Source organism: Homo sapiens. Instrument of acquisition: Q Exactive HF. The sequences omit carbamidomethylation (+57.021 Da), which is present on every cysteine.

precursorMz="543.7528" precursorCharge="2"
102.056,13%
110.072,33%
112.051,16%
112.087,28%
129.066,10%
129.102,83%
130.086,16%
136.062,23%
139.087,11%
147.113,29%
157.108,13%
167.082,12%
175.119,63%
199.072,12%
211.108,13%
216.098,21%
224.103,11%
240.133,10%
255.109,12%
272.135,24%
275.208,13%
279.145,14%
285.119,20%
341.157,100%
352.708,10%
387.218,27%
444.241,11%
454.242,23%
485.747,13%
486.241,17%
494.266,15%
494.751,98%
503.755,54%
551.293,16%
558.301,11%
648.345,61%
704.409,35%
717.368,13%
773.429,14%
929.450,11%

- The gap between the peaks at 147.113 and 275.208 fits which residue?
  Spacing 128.095 -> lysine (K), residue mass 128.095.

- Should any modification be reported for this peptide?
  Affirmative: phosphorylation on S3.

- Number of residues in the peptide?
  9 residues long.

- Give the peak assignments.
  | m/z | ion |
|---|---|
| 129.102 | y1-H2O |
| 130.086 | y1-NH3 |
| 147.113 | y1 |
| 199.072 | b2-NH3 |
| 216.098 | b2 |
| 275.208 | y2 |
| 285.119 | b3-H3PO4 |
| 352.708 | y6²⁺ |
| 387.218 | y7-H3PO4²⁺ |
| 444.241 | y8-H3PO4²⁺ |
| 558.301 | int. PGFQK |
| 704.409 | y6 |
| 773.429 | y7-H3PO4 |

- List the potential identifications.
  TNS(ph)PGFQKK
Chance of being right: 99%
Could also be: none close

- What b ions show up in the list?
  b2.

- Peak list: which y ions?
  y1, y2 and y6.

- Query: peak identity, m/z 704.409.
  The m/z 704.409 peak is y6, meaning the last 6 residues (PGFQKK), charge 1+.

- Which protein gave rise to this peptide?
  RNA-binding protein 26 (RBM26, Q5T8P6), residues 516 to 524.